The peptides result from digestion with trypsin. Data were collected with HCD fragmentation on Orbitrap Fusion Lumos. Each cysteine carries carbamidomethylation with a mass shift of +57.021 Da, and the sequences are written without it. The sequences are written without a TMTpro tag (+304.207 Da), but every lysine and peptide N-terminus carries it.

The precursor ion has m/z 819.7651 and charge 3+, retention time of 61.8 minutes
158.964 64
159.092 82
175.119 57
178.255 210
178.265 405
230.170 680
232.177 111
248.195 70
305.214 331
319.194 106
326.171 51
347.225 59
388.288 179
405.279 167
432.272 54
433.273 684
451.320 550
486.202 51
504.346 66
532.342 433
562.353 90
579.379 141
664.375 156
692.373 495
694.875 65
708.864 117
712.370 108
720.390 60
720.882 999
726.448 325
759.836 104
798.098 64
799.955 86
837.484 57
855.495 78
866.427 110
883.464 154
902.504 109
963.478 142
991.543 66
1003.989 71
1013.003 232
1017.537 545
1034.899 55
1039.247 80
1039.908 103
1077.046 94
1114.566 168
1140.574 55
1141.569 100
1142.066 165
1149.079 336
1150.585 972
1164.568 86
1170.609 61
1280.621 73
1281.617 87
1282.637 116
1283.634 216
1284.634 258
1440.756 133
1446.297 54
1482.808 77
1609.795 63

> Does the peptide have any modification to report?
Negative.

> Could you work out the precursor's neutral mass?
Result 2456.273 Da; calc: (m/z − 1.00728) × 3.

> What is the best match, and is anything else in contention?
QVCPLDNREWEFQK
Match confidence: 0.99

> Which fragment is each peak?
159.092 Imm-W, 305.214 intact tag, 326.171 int(PLD), 405.279 a1, 433.273 b1, 451.320 y1, 486.202 int(CPLD), 504.346 a2, 532.342 b2, 562.353 y2-NH3, 579.379 y2, 664.375 a3, 692.373 b3, 708.864 b9++, 712.370 y8-NH3++, 720.882 y8++, 726.448 y3, 837.484 y4-H2O, 855.495 y4, 866.427 b11++, 883.464 y11++, 902.504 b5, 963.478 y12++, 1003.989 b13++, 1017.537 b6, 1170.609 y6, 1440.756 y8

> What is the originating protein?
E3 ubiquitin-protein ligase RBX1 (Rbx1, P62878), residues 92 to 105.

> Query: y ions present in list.
y1, y2, y3, y4, y6, y8, y11 and y12.

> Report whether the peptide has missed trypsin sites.
Uncut after R8; total 1.